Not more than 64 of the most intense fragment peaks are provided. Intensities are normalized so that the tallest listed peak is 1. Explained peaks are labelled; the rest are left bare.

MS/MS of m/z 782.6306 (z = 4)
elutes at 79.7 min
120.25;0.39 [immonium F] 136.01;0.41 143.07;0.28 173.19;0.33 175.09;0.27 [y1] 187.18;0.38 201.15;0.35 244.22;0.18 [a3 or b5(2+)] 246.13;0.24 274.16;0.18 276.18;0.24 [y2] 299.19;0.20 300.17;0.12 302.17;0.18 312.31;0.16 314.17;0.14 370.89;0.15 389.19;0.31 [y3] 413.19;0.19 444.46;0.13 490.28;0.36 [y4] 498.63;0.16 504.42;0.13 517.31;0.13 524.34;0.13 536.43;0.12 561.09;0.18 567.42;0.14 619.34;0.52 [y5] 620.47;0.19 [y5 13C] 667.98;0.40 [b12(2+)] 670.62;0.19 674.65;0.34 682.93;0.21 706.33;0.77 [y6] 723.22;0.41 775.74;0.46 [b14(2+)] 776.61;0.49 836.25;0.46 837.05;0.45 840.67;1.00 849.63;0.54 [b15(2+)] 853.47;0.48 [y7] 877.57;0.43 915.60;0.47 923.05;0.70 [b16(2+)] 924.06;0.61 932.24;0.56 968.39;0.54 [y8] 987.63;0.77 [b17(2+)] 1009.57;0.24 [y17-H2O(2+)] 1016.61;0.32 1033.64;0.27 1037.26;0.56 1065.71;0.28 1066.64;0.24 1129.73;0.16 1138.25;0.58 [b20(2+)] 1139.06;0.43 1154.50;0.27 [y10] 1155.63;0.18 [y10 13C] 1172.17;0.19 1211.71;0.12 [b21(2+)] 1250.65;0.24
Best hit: ALSSQHQARIEIESFFEGEDFSETLTR
Assignment confidence: 99%
Formula: C136H207N37O48
Mass error: +1.2 ppm
Matched intensity: 40%
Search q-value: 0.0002
Protein match: Endoplasmic reticulum chaperone BiP (Hspa5, P20029)
Protein positions: 299-325
Organism: Mus musculus

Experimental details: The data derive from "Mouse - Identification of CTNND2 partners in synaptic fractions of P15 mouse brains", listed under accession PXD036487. Source species: Mus musculus. Conditions of this sample: strain: Swiss; material: brain synaptic membrane fraction; time: postnatal day 15. The digest was prepared with trypsin. Fragmentation by HCD; spectra measured on Orbitrap Fusion. MS2 resolution: low (0.5 m/z tolerance).